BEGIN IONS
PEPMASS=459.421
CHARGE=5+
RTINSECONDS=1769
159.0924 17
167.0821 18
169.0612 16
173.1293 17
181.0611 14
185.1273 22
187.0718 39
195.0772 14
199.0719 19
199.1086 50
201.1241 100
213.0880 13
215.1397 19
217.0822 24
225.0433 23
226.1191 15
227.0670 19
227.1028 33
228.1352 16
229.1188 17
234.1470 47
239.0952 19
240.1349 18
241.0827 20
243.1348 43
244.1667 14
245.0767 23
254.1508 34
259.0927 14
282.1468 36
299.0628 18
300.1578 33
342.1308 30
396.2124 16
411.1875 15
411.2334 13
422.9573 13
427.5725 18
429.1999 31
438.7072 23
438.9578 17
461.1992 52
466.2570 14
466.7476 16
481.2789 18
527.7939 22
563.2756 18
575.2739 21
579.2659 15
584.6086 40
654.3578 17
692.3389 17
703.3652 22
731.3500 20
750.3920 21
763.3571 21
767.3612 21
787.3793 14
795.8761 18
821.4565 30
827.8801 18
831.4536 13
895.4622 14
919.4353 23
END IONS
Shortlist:
1. EGLELPEDEEEKKKM(+15.99)EESK - 99%
PTMs: oxidation on M15
Formula: C95H157N23O40S
Intensity explained: 27%
Backbone bonds with an ion: 9 of 18
Measured neutral mass: 2292.069 Da
Fragment annotation: y_2 = 234.1470; y_14^3+ = 584.6086; b_2 = 187.0718; b_3-18 = 282.1468; b_3 = 300.1578; b_4 = 429.1999; internal-PED = 342.1308; y_6-64 = 703.3652; y_5-64 = 575.2739; y_12^2+ = 763.3571; y_6 = 767.3612; y_13^2+ = 827.8801; b_2-18 = 169.0612; b_4-18 = 411.1875; y_7 = 895.4622

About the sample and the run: The sample was sourced from Homo sapiens. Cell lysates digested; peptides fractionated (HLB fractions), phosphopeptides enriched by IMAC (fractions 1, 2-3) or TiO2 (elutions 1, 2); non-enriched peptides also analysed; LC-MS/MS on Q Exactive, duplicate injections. Protein digestion was performed with trypsin. MS/MS fragmentation: HCD.